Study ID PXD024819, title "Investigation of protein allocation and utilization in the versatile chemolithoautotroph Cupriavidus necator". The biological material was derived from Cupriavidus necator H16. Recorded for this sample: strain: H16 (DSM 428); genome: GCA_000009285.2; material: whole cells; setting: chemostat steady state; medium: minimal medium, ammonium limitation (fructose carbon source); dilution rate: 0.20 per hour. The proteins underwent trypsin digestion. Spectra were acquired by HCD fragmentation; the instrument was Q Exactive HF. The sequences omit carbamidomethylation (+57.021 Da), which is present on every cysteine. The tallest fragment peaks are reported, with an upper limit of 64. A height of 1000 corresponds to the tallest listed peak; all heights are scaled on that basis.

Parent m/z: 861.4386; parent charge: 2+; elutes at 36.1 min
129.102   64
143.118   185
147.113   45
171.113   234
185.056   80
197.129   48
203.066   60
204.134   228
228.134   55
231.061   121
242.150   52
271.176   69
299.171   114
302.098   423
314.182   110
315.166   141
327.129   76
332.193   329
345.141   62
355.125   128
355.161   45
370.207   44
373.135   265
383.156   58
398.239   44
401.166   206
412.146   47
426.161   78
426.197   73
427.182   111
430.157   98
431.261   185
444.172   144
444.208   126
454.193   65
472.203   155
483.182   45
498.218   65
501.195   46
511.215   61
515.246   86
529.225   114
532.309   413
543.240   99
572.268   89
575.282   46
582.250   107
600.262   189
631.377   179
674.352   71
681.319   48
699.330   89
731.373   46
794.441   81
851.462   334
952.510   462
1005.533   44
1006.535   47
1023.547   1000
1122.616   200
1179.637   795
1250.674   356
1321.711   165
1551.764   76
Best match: VAN(deam)DAAGVATGYVTVQGK, 98%
Modified residues: deamidation on N3
Intensity explained: 83%
Cleavages seen: 15 of 17
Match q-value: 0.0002
Order taken from the database: V1-A2, N3-D4
Ions assigned:
129.102 y(1)-H2O
143.118 a(2)
147.113 y(1)
171.113 b(2)
203.066 internal N(deam)D-CO
204.134 y(2)
228.134 internal VQ
231.061 internal N(deam)D
299.171 internal AAGV
302.098 internal AN(deam)D
314.182 y(3)-H2O
315.166 y(3)-NH3
332.193 y(3)
373.135 internal AN(deam)DA
383.156 b(4)-H2O
401.166 b(4)
431.261 y(4)
444.208 a(5)
454.193 b(5)-H2O
472.203 b(5)
515.246 a(6)
532.309 y(5)
543.240 b(6)
572.268 a(7)
582.250 b(7)-H2O
600.262 b(7)
631.377 y(6)
681.319 b(8)-H2O
699.330 b(8)
794.441 y(7)
851.462 y(8)
952.510 y(9)
1005.533 y(10)-H2O
1006.535 y(10)-H2O isotope
1023.547 y(10)
1122.616 y(11)
1179.637 y(12)
1250.674 y(13)
1321.711 y(14)
1551.764 y(16)